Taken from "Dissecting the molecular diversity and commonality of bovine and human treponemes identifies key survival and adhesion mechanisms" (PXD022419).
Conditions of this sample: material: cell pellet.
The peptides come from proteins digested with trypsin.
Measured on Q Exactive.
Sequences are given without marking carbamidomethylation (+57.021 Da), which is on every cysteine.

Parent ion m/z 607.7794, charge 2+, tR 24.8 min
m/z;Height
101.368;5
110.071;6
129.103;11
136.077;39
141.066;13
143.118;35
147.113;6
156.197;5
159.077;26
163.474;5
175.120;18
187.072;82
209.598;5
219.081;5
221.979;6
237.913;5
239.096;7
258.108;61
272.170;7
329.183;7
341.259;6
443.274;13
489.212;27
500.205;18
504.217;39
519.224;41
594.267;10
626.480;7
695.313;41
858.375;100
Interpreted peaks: 175.120 [y1] | 594.267 [y5] | 695.313 [y6] | 858.375 [y7] | 187.072 [b2] | 258.108 [b3] | 159.077 [a2] | 136.077 [Imm-Y]
Best match: GEAVYTCTTGR
Reliability: 99%
Mods: only the fixed ones
Calculated mass: 1213.5397 Da
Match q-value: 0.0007
Observed mass: 1213.544 Da
Order taken from the database: G1-E2, C7-G10